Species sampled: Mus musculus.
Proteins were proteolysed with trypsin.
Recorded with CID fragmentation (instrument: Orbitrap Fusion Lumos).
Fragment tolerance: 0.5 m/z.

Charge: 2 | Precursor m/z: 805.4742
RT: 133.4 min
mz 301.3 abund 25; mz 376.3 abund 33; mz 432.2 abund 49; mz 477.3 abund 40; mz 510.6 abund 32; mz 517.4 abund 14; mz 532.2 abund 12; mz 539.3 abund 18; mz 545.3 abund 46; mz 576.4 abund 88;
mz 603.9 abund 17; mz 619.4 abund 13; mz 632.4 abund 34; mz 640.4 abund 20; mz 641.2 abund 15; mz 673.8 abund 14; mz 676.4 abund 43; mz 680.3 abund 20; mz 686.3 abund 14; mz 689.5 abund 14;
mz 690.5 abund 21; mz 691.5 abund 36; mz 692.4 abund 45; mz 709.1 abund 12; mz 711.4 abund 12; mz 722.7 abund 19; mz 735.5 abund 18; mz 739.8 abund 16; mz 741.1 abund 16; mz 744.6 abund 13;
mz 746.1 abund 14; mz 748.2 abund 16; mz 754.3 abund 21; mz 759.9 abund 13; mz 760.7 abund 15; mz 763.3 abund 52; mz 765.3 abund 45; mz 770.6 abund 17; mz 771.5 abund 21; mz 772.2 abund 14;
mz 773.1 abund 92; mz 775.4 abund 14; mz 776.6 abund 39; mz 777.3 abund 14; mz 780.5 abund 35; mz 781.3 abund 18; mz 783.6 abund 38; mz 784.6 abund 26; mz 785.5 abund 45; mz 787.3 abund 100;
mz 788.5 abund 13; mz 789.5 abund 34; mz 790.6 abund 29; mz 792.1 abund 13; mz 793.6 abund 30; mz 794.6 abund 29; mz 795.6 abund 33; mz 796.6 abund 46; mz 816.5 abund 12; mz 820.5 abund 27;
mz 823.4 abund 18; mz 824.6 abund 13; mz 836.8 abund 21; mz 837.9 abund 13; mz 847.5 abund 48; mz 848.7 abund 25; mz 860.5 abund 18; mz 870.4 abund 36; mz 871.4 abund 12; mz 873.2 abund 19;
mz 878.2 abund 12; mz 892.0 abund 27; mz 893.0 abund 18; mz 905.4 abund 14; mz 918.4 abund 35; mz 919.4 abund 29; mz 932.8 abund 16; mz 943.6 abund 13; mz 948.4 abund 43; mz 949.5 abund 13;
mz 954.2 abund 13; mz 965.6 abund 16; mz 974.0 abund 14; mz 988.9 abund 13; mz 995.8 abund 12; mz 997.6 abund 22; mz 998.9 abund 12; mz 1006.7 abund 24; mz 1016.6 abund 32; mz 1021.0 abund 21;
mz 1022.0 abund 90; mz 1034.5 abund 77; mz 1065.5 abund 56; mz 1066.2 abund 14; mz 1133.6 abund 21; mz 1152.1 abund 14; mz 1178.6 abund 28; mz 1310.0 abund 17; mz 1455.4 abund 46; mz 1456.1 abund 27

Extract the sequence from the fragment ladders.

Precursor neutral mass is 1608.934 Da (m/z 805.4742, charge state 2+).

We read the y series from the C-terminus, starting from water plus a proton (19.018):
y1 376.3: +357.3 = K(+229.16)
y2 477.3: +101.0 = T
y3 576.4: +99.1 = V
y4 691.5: +115.1 = D
y? 847.5: +156.0 = a gap consistent with R, or G + V
y? 918.4: +70.9 = A
y? 1065.5: +147.1 = F
y? 1178.6: +113.1 = L/I
Subtracting the last y ion from MH+: 431.3 = a gap consistent with A + M, or C + V, or D + S, or T + T, after taking off the terminal +229.16

b ions, from the N-terminus, starting at a proton (1.007):
b2 432.2: +431.2 = a gap consistent with A + M, or C + V, or D + S, or T + T, after taking off the terminal +229.16
b3 545.3: +113.1 = L/I
b4 692.4: +147.1 = F
b5 763.3: +70.9 = A
b6 820.5: +57.2 = G
b8 1034.5: +214.0 = a gap consistent with D + V, or L/I + T
b9 1133.6: +99.1 = V
(MH+ - H2O) less the final b ion: 458.3 = a gap consistent with K(+229.16) + T

From b 820.5, y 691.5 and the neutral mass: 98.9 = V

Putting the steps together: (431.2 Da)LFAGVDVTK[TMT6plex]. This is not a full sequence. L stands for leucine or isoleucine, which have the same mass.

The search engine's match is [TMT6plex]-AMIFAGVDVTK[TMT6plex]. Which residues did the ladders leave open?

- [TMT6plex]-AM: calculated 431.241, observed 431.2
Peptide mass: 1608.931 Da (calculated).

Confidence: almost certain, 99%
Peak labels:
376.3,y1
432.2,b2
477.3,y2
517.4,a3
545.3,b3
576.4,y3
691.5,y4
692.4,b4
763.3,b5
796.6,precursor-H2O++
820.5,b6
847.5,y6
918.4,y7
1034.5,b8
1065.5,y8
1133.6,b9
1178.6,y9